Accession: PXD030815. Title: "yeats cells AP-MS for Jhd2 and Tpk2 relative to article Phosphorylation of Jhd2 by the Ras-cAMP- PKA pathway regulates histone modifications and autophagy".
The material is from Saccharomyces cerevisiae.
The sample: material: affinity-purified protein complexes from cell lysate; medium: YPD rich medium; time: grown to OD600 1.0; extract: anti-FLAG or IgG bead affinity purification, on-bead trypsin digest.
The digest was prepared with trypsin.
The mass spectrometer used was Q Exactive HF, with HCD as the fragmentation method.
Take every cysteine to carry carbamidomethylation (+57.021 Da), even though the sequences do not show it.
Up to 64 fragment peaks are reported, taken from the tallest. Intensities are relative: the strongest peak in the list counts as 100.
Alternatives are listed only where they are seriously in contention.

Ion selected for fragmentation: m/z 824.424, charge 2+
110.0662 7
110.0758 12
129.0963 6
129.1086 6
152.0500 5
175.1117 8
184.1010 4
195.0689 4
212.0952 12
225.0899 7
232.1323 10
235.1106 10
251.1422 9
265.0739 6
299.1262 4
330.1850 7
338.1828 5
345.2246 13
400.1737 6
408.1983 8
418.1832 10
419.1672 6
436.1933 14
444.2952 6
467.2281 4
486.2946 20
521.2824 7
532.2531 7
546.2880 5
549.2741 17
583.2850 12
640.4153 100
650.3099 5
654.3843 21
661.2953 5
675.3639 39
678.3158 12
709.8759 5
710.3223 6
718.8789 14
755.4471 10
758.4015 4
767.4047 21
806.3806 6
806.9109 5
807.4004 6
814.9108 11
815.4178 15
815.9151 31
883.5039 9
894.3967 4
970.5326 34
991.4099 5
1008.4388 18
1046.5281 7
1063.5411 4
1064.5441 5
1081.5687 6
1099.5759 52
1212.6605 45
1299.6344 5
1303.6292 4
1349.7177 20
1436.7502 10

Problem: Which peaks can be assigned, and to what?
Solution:
- y3+, 345.2246
- y4+, 444.2952
- y6+, 640.4153
- y7+, 755.4471
- y8+, 883.5039
- y9+, 970.5326
- y10+, 1099.5759
- y11+, 1212.6605
- y12+, 1349.7177
- y12++, 675.3639
- y13+, 1436.7502
- y13++, 718.8789
- y14++, 767.4047
- b4+, 436.1933
- b5+, 549.2741
- b6+, 678.3158
- b9+, 1008.4388
- b12+, 1303.6292
- y10-H2O+, 1081.5687
- y13-H2O++, 709.8759
- y14-H2O++, 758.4015
- b4-H2O+, 418.1832
- b4-NH3+, 419.1672
- b5-NH3+, 532.2531
- b6-NH3+, 661.2953
- b9-NH3+, 991.4099
- a4+, 408.1983
- a5+, 521.2824
- parent-H2O++, 815.4178
- parent-NH3++, 815.9151
- SHL internal, 338.1828
- SHLE internal, 467.2281

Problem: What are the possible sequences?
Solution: NPSHLESQDPVVLGR
Posterior probability: 99%
Not ruled out: none

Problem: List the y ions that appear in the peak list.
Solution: y3, y4, y6, y7, y8, y9, y10, y11, y12, y13 and y14.

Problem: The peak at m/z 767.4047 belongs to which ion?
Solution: The identity of the m/z 767.4047 peak is y14++: the last 14 residues (PSHLESQDPVVLGR), charge 2+.

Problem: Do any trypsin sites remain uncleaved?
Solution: None present.